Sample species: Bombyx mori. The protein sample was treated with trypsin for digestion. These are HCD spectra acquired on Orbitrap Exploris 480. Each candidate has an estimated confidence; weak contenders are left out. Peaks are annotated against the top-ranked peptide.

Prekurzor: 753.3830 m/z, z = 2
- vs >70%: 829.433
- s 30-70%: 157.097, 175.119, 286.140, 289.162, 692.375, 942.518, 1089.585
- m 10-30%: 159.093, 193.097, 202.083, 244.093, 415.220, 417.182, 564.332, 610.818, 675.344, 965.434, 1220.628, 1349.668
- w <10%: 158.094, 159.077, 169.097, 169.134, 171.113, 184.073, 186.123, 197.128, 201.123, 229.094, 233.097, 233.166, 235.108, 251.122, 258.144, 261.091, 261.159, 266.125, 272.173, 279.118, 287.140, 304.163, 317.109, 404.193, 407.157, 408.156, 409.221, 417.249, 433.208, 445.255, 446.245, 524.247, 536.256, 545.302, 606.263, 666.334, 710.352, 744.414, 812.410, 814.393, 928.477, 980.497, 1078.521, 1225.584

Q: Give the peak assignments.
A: 175.12 = y1 +R, 304.16 = y2 +E, 417.25 = y3 +L, 692.38 = y5 +QF, 829.43 = y6 +H, 415.22 = y6^2, 942.52 = y7 +I, 1089.59 = y8 +F, 545.30 = y8^2, 1220.63 = y9 +M, 610.82 = y9^2, 1349.67 = y10 +E, 675.34 = y10^2, 157.10 = b2 +GV, 286.14 = b3 +E, 417.18 = b4 +M, 814.39 = b7 +FIH, 666.33 = b11^2, 158.09 = y1-NH3, 812.41 = y6-NH3, 536.26 = b9-H2O^2, 258.14 = a3, 233.10 = int(EM-CO), 233.17 = int(FI-CO), 251.12 = int(MF-CO), 261.09 = int(EM), 261.16 = int(FI), 266.13 = int(HQ), 279.12 = int(MF)

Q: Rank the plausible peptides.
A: GVEMFIHQFLER
Estimated confidence: very strong, 99%

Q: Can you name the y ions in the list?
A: y1, y2, y3, y5, y6, y7, y8, y9 and y10.

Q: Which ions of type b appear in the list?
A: b2, b3, b4, b7 and b11.

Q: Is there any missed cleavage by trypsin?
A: Missed cleavages: none.